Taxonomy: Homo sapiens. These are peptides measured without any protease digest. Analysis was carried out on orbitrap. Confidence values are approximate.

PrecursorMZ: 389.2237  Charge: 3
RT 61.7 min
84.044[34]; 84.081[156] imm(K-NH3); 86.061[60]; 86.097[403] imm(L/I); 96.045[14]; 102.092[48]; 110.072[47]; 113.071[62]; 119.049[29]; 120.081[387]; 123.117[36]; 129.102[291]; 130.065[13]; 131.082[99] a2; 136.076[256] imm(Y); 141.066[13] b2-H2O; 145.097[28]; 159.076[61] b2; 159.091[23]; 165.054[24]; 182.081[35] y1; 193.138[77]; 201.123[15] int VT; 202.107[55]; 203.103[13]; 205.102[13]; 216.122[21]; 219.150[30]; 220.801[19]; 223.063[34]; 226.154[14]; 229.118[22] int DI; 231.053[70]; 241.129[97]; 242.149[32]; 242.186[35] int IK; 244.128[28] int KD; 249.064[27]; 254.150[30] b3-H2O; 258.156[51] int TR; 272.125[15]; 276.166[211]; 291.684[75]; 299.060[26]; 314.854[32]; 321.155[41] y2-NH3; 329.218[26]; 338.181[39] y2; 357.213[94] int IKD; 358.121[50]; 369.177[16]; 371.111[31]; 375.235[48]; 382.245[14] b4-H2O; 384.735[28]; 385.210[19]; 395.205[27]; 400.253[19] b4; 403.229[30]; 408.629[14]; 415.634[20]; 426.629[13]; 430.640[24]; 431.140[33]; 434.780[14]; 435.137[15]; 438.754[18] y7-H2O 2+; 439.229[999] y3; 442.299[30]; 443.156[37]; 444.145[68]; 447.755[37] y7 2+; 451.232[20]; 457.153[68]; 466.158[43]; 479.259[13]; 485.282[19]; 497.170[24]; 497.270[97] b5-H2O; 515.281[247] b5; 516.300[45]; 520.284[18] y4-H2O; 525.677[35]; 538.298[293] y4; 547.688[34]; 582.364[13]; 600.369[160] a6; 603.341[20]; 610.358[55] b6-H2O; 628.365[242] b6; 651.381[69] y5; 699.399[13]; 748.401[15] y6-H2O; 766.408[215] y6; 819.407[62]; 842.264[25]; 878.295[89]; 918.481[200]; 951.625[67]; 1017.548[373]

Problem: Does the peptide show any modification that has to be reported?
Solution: Negative.

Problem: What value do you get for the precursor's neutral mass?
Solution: Subtract 1.00728 from the m/z and multiply the result by 3: 1164.649 Da.

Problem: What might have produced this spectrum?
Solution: GTIKDIVTRY 99%

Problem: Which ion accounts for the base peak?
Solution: What appears at m/z 439.229 is y3, namely the last 3 residues (TRY), charge 1+.